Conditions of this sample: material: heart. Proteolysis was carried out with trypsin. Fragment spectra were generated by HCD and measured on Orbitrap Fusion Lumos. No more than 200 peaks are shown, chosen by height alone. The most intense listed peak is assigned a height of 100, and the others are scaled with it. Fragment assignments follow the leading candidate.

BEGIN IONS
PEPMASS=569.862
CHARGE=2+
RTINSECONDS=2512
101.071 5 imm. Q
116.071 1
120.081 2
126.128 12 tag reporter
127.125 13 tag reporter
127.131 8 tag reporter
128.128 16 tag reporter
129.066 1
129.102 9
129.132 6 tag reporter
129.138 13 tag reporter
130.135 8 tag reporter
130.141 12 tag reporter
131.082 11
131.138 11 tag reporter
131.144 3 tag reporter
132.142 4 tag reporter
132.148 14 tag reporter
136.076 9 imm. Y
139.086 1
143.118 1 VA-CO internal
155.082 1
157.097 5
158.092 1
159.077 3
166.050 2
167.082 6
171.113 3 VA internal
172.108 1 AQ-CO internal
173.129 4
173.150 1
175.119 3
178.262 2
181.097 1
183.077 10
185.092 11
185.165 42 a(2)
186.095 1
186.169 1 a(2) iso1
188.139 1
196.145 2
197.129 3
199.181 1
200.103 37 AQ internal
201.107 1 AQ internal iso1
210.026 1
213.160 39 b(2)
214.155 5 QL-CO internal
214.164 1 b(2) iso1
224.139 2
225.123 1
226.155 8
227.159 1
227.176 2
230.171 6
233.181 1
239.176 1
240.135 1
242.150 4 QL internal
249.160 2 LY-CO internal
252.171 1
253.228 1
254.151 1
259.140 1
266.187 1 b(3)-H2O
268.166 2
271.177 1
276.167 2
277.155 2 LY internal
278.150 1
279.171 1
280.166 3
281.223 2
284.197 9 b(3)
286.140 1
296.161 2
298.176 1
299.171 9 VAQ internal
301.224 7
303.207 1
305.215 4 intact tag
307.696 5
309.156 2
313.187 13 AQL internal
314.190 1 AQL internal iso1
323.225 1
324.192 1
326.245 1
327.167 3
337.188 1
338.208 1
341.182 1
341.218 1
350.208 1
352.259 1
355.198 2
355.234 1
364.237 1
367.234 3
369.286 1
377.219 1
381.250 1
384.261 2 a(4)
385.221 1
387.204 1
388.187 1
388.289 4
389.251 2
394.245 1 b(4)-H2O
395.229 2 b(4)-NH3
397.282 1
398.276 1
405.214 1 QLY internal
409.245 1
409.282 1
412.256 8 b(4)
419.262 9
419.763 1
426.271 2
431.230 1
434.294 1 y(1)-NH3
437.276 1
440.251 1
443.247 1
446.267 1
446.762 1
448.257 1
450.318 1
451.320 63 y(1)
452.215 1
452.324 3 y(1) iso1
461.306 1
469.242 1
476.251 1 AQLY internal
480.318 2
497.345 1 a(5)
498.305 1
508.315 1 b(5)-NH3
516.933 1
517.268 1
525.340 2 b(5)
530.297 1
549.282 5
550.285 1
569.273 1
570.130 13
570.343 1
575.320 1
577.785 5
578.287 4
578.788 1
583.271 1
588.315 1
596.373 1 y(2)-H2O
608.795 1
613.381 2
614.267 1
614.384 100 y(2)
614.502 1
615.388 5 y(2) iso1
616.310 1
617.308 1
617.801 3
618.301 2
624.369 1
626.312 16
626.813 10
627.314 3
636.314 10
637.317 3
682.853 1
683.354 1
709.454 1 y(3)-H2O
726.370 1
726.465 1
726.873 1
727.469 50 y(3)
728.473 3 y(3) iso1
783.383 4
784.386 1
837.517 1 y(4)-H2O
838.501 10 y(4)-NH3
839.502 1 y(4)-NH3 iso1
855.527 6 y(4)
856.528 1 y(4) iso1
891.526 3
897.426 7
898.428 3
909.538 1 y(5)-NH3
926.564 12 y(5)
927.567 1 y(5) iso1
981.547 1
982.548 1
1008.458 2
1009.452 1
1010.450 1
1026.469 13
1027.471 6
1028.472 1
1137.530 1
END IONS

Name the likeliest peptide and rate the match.
  LVAQLYK[TMTpro]: 98%

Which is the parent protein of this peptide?
Citrate synthase, mitochondrial (Cs, Q9CZU6), residues 376 to 382.